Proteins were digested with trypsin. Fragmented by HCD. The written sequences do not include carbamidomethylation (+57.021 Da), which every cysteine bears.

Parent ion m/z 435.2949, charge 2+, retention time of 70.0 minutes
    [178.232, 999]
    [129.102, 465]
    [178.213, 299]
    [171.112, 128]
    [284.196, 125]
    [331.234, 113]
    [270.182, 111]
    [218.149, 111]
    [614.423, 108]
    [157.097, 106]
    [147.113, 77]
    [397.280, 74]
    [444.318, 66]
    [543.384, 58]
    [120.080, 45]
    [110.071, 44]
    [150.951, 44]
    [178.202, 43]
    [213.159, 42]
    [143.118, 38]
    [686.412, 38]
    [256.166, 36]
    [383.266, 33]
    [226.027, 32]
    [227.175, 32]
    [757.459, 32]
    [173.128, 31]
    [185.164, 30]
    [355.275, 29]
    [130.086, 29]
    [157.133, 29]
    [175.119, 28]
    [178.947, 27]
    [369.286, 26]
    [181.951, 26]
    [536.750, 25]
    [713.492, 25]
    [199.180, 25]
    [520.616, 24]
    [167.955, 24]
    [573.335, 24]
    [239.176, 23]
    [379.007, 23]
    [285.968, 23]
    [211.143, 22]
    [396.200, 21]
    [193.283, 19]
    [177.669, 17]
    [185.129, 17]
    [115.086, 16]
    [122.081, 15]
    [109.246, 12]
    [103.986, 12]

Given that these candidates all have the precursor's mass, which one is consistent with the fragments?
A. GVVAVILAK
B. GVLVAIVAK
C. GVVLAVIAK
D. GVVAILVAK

Result: A, GVVAVILAK. Count the b and y ions that match: 9 for A, 5 for B, 7 for C and 7 for D.

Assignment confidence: very high, 99%
Peak annotations: 129.102 is a2; 130.086 is y1-NH3; 147.113 is y1; 157.097 is b2; 218.149 is y2; 256.166 is b3; 270.182 is int. VVA; 284.196 is int. AVI; 331.234 is y3; 383.266 is int. VAVI; 397.280 is int. AVIL; 444.318 is y4; 543.384 is y5; 614.423 is y6; 713.492 is y7